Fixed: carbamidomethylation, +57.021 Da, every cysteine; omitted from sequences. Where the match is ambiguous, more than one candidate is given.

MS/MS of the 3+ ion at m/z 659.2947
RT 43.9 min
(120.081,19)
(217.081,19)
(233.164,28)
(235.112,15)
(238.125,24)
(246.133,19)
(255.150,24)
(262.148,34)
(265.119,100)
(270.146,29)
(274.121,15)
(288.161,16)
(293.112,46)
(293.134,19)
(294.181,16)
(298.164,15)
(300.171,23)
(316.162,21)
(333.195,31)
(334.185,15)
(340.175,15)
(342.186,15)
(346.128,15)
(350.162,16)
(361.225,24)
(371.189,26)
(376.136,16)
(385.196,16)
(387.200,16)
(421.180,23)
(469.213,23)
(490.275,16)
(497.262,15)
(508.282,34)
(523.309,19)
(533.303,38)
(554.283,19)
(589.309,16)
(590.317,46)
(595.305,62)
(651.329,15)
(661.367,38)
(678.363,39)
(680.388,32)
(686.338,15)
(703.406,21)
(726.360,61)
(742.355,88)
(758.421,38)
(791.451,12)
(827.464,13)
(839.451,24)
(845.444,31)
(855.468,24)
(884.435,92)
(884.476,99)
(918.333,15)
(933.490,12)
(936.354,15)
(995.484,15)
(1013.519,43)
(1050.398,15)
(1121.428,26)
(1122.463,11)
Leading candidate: WLSEECMNAIM[+15.9949]SFVSR (confidence 70%); WLSEECM[+15.9949]NAIMSFVSR (confidence 30%)
The fragments leave the site open.
Protein: Enoyl-CoA delta isomerase 2 (Eci2, Q9WUR2)
Fragment matches, assuming the first: 120.08 immonium F, 246.13 y4-NH3(2+), 262.15 y2, 298.16 y5(2+), 300.17 b2, 361.23 y3, 387.20 b3, 490.28 y4-H2O, 508.28 y4, 742.36 y6, 918.33 b7-H2O, 936.35 b7, 1050.40 b8, 1121.43 b9

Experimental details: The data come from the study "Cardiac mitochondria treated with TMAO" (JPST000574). The sample material stems from Mus musculus. The sample: run type: fraction series; material: cardiac mitochondria; extract: SDS-PAGE in-gel tryptic digest. The peptides result from digestion with trypsin. What were the spectra measured on? TripleTOF 5600.